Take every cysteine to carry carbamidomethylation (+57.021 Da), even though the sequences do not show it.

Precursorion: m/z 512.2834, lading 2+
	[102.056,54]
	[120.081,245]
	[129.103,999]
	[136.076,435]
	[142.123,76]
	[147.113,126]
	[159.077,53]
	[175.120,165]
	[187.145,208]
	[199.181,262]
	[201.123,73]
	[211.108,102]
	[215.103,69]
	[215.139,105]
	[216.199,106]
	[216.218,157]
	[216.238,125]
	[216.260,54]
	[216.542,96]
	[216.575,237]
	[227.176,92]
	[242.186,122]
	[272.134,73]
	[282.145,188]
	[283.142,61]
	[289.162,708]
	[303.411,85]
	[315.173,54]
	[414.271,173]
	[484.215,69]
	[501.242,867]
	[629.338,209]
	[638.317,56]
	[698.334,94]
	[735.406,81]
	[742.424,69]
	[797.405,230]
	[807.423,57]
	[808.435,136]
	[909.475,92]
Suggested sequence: LN[Ammonia-loss]ALKPDNR
Estimated confidence: more likely than not
Competing matches: none
Fragment assignments: 501.242 -> y4; 289.162 -> y2; 629.338 -> y5; 282.145 -> b3; 175.120 -> y1; 211.108 -> b2; 735.406 -> b7; 272.134 -> y2-NH3; 742.424 -> y6; 484.215 -> y4-NH3; 315.173 -> y5++

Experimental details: The proteins underwent trypsin digestion. Fragmentation = HCD.